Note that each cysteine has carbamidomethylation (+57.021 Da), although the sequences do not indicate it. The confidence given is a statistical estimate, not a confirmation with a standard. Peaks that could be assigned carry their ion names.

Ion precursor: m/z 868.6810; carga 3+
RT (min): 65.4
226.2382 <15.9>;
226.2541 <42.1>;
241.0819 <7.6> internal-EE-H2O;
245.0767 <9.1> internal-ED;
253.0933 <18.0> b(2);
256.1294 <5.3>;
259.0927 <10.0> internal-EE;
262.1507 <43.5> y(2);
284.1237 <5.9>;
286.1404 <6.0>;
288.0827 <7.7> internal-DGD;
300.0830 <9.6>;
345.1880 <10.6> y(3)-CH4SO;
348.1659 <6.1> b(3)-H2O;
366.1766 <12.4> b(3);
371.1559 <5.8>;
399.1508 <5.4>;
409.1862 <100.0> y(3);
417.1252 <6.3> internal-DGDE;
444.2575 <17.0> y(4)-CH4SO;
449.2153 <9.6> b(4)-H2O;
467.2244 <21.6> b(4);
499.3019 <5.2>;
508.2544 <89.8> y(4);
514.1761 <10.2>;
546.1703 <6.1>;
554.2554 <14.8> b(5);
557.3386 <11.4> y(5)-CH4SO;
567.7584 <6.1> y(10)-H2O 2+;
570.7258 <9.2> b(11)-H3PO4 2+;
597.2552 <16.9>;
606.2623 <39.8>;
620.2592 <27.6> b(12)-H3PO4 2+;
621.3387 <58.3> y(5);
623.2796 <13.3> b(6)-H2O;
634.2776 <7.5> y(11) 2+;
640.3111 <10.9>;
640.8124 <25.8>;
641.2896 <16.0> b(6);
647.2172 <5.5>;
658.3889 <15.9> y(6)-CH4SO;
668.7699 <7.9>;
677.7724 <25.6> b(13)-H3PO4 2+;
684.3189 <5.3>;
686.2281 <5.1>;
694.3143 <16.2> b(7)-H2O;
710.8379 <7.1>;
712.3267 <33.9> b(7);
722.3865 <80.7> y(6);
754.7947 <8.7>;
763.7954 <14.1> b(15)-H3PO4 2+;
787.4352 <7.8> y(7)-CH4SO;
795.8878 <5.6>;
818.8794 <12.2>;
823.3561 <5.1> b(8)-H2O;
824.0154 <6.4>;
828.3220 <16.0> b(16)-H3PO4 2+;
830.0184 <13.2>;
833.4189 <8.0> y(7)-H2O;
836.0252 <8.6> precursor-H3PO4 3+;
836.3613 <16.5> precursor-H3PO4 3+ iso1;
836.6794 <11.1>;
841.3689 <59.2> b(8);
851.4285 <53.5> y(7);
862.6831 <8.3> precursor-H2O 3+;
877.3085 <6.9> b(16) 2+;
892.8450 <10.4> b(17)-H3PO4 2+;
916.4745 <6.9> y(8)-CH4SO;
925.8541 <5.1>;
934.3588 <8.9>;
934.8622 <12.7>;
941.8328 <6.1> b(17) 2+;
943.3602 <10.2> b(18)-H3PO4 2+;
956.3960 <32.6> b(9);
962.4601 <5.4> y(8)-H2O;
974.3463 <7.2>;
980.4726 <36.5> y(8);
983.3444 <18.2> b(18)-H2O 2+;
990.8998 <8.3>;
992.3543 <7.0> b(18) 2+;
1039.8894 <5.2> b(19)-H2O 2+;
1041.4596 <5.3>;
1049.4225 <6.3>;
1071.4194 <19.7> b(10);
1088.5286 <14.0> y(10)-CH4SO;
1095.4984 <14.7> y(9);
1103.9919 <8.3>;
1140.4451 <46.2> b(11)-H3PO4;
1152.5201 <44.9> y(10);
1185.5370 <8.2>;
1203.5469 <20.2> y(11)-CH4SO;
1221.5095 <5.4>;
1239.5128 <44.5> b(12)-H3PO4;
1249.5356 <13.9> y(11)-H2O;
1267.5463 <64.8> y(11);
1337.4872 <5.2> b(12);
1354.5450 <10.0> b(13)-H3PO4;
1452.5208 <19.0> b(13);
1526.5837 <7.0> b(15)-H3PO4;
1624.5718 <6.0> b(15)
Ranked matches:
#1 HDLTSSAEDDS[Phospho]VDGDEETLVM[Oxidation]SR (confidence 99%)
Modified residues: phosphorylation on S11 and oxidation on M21
Formula: C99H159N28O50PS
Monoisotopic mass: 2603.0218 Da
Precursor error: -0.2 ppm
Share of listed intensity explained: 79%
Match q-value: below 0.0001

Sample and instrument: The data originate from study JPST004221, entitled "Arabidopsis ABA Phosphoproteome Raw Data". The sample was prepared from Arabidopsis thaliana. The sample: strain: Col-0; genotype: wild type; material: root; treatment: abscisic acid (ABA); dose: 50 µM; time: 0 min; extract: phosphopeptide enrichment (HAMMOC). Proteins were cut into peptides with trypsin. Mass spectrometer Q Exactive, fragmentation HCD.